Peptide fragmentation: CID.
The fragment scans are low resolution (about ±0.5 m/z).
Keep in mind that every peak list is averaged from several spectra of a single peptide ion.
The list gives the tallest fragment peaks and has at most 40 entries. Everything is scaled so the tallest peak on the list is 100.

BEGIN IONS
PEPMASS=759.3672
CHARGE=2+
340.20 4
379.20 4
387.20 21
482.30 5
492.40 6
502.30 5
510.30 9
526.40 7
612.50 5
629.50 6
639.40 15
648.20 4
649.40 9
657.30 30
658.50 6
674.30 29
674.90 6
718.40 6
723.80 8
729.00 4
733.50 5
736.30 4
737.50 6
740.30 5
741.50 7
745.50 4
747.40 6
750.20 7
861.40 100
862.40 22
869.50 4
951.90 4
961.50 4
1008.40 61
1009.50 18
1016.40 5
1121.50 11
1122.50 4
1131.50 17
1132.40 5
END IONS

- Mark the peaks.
  y3 at 387.20; y4 at 502.30; y5 at 649.40; y7 at 861.40; y8 at 1008.40; y9 at 1121.50; y11(2+) at 674.30; b5 at 510.30; b6 at 657.30; b8 at 869.50; b9 at 1016.40; b10 at 1131.50; b4-H2O at 379.20; b5-H2O at 492.40; b6-H2O at 639.40; b7-H2O at 736.30; a5 at 482.30; y7 iso1 at 862.40; y8 iso1 at 1009.50; y9 iso1 at 1122.50; b10 iso1 at 1132.40

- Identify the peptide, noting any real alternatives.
  LGPELFPDFDPDR
Confidence: very strong, 99%
Next best: none found

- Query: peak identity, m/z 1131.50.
  mz=1131.50; ion=b10; description=the first 10 residues (LGPELFPDFD), charge 1+

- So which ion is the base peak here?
  m/z 861.40 represents y7, namely the last 7 residues (PDFDPDR), charge 1+.

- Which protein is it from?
  Uncharacterized acyltransferase C1718.04 (SPBC1718.04, Q9P7P0), residues 551 to 563.

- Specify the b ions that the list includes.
  b5, b6, b8, b9 and b10.